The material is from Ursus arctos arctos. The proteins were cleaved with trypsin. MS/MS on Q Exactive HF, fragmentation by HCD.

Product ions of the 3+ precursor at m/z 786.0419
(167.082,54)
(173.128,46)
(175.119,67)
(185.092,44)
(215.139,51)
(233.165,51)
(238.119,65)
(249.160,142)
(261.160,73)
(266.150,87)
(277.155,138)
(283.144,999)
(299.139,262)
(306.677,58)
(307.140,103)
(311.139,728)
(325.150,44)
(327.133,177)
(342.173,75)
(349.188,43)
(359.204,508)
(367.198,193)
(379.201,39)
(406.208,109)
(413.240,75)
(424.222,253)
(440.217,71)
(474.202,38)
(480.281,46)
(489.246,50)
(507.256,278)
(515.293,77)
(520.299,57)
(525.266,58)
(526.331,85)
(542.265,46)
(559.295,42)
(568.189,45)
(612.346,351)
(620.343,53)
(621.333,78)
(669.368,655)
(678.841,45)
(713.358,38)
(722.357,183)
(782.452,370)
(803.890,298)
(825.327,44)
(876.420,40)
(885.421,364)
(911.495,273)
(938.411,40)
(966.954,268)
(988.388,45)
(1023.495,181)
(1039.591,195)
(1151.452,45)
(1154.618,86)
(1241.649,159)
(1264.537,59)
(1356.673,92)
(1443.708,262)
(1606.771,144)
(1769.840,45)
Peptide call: YFLYYYSDSDKELGPGVPSR
ID confidence: high
Next best: none
Modified residues: none | Calculated mass: 2355.1059 Da | Precursor error: -0.9 ppm | Cleavages seen: 16 of 19 | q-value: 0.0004 | Neutral mass: 2355.104 Da
Labelled peaks:
(167.082,54) "internal PS-18"
(173.128,46) "unknown"
(175.119,67) "y1"
(185.092,44) "internal PS"
(215.139,51) "unknown"
(233.165,51) "internal FL-28"
(238.119,65) "unknown"
(249.160,142) "internal LY-28"
(261.160,73) "internal FL"
(266.150,87) "unknown"
(277.155,138) "internal LY"
(283.144,999) "a2"
(299.139,262) "internal YY-28"
(306.677,58) "y6^2+"
(307.140,103) "unknown"
(311.139,728) "b2"
(325.150,44) "unknown"
(327.133,177) "internal YY"
(342.173,75) "y3-17"
(349.188,43) "unknown"
(359.204,508) "y3"
(367.198,193) "unknown"
(379.201,39) "unknown"
(406.208,109) "b3-18"
(413.240,75) "unknown"
(424.222,253) "b3"
(440.217,71) "internal LYY"
(474.202,38) "unknown"
(480.281,46) "unknown"
(489.246,50) "unknown"
(507.256,278) "unknown"
(515.293,77) "y5"
(520.299,57) "y10^2+"
(525.266,58) "unknown"
(526.331,85) "unknown"
(542.265,46) "unknown"
(559.295,42) "unknown"
(568.189,45) "unknown"
(612.346,351) "y6"
(620.343,53) "unknown"
(621.333,78) "y12^2+"
(669.368,655) "y7"
(678.841,45) "y13^2+"
(713.358,38) "y14-18^2+"
(722.357,183) "y14^2+"
(782.452,370) "y8"
(803.890,298) "y15^2+"
(825.327,44) "unknown"
(876.420,40) "y16-18^2+"
(885.421,364) "y16^2+"
(911.495,273) "y9"
(938.411,40) "unknown"
(966.954,268) "y17^2+"
(988.388,45) "unknown"
(1023.495,181) "y18^2+"
(1039.591,195) "y10"
(1151.452,45) "unknown"
(1154.618,86) "y11"
(1241.649,159) "y12"
(1264.537,59) "unknown"
(1356.673,92) "y13"
(1443.708,262) "y14"
(1606.771,144) "y15"
(1769.840,45) "y16"